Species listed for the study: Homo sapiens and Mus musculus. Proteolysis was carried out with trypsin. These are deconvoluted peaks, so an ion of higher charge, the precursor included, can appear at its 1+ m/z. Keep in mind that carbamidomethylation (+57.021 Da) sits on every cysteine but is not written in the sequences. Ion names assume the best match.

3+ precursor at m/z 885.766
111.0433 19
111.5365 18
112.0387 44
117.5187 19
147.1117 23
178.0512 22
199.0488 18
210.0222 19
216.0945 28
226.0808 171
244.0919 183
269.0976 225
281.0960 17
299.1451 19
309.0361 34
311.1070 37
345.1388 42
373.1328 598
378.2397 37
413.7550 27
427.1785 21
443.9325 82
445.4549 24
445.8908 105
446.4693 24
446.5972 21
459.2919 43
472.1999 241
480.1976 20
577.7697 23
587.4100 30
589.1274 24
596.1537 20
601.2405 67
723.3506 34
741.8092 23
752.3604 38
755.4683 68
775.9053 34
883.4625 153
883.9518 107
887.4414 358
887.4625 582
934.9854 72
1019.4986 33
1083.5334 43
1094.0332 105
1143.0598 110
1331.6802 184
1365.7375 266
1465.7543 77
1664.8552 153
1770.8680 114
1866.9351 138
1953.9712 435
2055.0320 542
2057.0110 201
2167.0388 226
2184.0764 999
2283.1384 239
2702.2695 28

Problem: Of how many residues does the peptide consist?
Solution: Its length is 25 residues.

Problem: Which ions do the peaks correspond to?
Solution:
147.1117	y1+ +K
459.2919	y4+ +PSK
755.4683	y7+ +PKA
378.2397	y7++
413.7550	y8++ +A
1365.7375	y13+
775.9053	y15++ +GQ
1664.8552	y16+ +N
883.4625	y17++ +T
1866.9351	y18+ +T
1953.9712	y19+ +S
2055.0320	y20+ +T
2184.0764	y21+ +E
2283.1384	y22+ +V
244.0919	b2+ +[+42.0106]-SN
373.1328	b3+ +E
472.1999	b4+ +V
601.2405	b5+ +E
1019.4986	y20-NH3++
2167.0388	y21-NH3+
1083.5334	y21-H2O++
226.0808	b2-H2O+
216.0945	a2+
345.1388	a3+

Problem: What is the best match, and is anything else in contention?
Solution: [+42.0106]-SNEVETSTTNGQPDQQAAPKAPSKK
Assignment confidence: secure